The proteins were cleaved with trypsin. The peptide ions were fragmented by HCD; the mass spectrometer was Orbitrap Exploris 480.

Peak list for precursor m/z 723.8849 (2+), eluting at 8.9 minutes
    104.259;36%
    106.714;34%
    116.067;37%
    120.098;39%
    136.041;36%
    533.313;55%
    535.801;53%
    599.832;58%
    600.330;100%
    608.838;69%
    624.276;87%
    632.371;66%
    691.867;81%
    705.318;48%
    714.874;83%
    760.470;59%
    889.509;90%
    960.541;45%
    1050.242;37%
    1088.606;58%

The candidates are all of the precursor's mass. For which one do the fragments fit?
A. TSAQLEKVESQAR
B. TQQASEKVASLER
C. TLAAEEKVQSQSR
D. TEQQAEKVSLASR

Answer: D (TEQQAEKVSLASR). Per candidate, the matched b and y ions number 0 for A, 0 for B, 0 for C and 7 for D.

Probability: 99%
Fragment assignments: 533.313 -> y5; 535.801 -> y10-H2O^2; 599.832 -> y11-H2O^2; 600.330 -> y11-NH3^2; 608.838 -> y11^2; 632.371 -> y6; 714.874 -> p-H2O^2; 760.470 -> y7; 889.509 -> y8; 960.541 -> y9; 1088.606 -> y10